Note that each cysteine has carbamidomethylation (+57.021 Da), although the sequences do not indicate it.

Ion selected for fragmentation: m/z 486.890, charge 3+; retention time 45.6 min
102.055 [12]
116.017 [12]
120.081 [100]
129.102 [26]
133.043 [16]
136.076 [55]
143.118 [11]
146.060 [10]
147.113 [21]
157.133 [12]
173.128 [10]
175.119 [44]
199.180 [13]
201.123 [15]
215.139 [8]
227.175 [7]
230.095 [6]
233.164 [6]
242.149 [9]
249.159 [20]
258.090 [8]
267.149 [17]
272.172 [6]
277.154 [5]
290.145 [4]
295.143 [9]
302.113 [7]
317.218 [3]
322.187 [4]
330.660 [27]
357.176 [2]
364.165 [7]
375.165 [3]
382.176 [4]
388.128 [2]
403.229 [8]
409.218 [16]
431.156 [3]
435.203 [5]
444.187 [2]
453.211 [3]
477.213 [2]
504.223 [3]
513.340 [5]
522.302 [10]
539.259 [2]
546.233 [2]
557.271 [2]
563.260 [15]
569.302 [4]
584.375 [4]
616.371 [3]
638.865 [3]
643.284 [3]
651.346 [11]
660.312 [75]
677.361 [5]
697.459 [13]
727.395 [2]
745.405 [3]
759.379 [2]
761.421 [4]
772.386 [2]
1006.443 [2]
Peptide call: FFSASCVPCIDR - confident
Modified residues: only the fixed ones
Intensity explained: 49%
Neutral mass: 1457.648 Da
Order not fixed by the main ion series: S5-C6
Peaks accounted for:
y1	175.119
y2	290.145
y3	403.229
y4	563.260
y5	660.312
y5++	330.660
y6	759.379
y8	1006.443
b2	295.143
b3	382.176
b4	453.211
y4-NH3	546.233
y5-NH3	643.284
b3-H2O	364.165
b4-H2O	435.203
a2	267.149
int PC-CO	230.095
int PC	258.090
int SCVP	444.187
F immonium	120.081
C(cam) immonium	133.043

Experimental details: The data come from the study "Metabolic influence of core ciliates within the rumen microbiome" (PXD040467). The sample under study is from Bos taurus. Enzyme: trypsin. What were the spectra measured on? Q Exactive HF.